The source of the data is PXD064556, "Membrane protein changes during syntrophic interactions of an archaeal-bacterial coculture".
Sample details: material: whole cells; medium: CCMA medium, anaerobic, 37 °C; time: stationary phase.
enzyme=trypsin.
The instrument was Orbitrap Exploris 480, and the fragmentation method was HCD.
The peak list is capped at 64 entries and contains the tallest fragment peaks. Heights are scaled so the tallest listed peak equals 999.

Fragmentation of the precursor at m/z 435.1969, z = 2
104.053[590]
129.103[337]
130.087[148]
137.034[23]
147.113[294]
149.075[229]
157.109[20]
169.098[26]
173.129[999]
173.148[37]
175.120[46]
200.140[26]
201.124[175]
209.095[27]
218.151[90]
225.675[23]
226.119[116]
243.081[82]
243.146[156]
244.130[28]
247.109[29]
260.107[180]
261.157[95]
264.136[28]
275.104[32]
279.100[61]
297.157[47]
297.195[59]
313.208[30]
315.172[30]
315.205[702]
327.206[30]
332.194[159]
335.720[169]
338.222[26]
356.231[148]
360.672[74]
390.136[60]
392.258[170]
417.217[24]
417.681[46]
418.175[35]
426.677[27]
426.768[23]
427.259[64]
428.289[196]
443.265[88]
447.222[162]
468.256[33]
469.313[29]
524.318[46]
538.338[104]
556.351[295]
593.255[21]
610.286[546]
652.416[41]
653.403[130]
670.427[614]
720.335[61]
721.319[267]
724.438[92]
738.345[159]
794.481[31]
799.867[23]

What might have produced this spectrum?
MQYDANK (confidence 99%)

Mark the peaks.
y1 at 147.113 | y2 at 261.157 | y3 at 332.194 | y4 at 447.222 | y5 at 610.286 | y6 at 738.345 | b2 at 260.107 | y1-18 at 129.103 | y1-17 at 130.087 | y2-18 at 243.146 | y2-17 at 244.130 | y3-17 at 315.172 | y5-17 at 593.255 | y6-18 at 720.335 | y6-17 at 721.319 | y6-18^2 at 360.672 | b2-17 at 243.081 | immonium M at 104.053